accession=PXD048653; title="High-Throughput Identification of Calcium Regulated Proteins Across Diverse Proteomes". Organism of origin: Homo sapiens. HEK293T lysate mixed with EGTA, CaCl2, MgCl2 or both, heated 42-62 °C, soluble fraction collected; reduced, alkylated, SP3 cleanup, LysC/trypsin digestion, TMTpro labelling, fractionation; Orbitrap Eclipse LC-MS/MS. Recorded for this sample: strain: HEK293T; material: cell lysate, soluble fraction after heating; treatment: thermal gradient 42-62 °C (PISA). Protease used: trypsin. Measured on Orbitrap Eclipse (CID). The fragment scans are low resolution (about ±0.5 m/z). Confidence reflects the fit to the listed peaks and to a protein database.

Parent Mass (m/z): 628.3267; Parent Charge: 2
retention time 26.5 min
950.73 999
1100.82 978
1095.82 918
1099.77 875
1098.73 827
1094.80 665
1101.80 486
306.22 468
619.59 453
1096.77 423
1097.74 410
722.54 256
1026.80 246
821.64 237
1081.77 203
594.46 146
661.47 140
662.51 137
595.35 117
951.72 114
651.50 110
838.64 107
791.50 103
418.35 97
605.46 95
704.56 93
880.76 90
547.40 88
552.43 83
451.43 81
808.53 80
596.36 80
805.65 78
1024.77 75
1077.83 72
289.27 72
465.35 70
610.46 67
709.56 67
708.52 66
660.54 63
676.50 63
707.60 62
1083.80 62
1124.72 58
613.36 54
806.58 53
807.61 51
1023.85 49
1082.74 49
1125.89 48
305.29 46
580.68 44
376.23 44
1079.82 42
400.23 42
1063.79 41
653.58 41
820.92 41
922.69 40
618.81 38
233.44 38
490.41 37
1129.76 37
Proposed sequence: (tmtpro)-C(cam)SVAVEMR
How sure: firm
Mods: a TMTpro tag on the N-terminus and carbamidomethylation on C1; Theoretical neutral mass: 1254.6385 Da; Error: +0.3 ppm; Matched intensity: 30%; Cleavages seen: 7 of 7; Protein: Kinesin-like protein KIF23 (KIF23, Q02241); Position in protein: 933-940; Neutral mass: 1254.639 Da; Residues whose order the peaks leave open: none
What each peak is: 289.27 [y2-NH3], 306.22 [y2], 418.35 [y3-NH3], 465.35 [b1], 552.43 [b2], 605.46 [y5], 619.59 [p-H2O^2], 651.50 [b3], 704.56 [y6], 722.54 [b4], 791.50 [y7], 821.64 [b5], 922.69 [a6], 950.73 [b6], 951.72 [b6 M+1], 1063.79 [b7-H2O], 1081.77 [b7], 1082.74 [b7 M+1]